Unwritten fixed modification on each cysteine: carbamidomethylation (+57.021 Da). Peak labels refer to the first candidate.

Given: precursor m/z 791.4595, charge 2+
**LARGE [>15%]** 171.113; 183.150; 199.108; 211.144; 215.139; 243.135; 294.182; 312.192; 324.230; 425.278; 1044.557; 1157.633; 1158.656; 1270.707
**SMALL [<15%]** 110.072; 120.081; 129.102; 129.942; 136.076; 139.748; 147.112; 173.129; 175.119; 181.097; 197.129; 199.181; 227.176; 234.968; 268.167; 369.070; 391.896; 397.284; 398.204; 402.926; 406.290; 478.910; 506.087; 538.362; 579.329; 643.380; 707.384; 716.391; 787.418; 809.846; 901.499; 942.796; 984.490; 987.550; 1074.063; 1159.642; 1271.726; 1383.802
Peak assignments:
- y1, 175.12
- y4, 579.33
- y5, 716.39
- y6, 787.42
- y8, 987.55
- y9, 1044.56
- y10, 1157.63
- y11, 1270.71
- y12, 1383.80
- b2, 199.11
- b3, 312.19
- b4, 425.28
- b5, 538.36
- b2-H2O, 181.10
- b3-H2O, 294.18
- a2, 171.11
- a4, 397.28
- internal PI-CO, 183.15
- internal IL-CO, 199.18
- internal PI, 211.14
- internal IL, 227.18
- internal PIL, 324.23
- immonium H, 110.07
- immonium Y, 136.08
Hits:
1. TPILLGSLAHQIYR, probability 99%
PTMs: none | Formula: C73H120N20O19 | Calculated mass: 1580.9039 Da | Precursor error: +0.4 ppm | Share of listed intensity explained: 75% | Cleavages seen: 9 of 13 | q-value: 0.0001 | From protein: 3-hydroxyisobutyrate dehydrogenase, mitochondrial (Hibadh, Q99L13) | Protein positions: 297-310 | Observed mass: 1580.904 Da | Residues whose order the peaks leave open: T1-P2, S7-L8, Q11-Y13

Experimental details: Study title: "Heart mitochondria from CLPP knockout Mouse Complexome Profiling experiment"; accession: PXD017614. The biological source of the sample is Mus musculus. Digestion enzyme: trypsin. Which instrument? Q Exactive. Peaks come from MaxQuant's processed lists, in which most multiply charged fragments are given as 1+.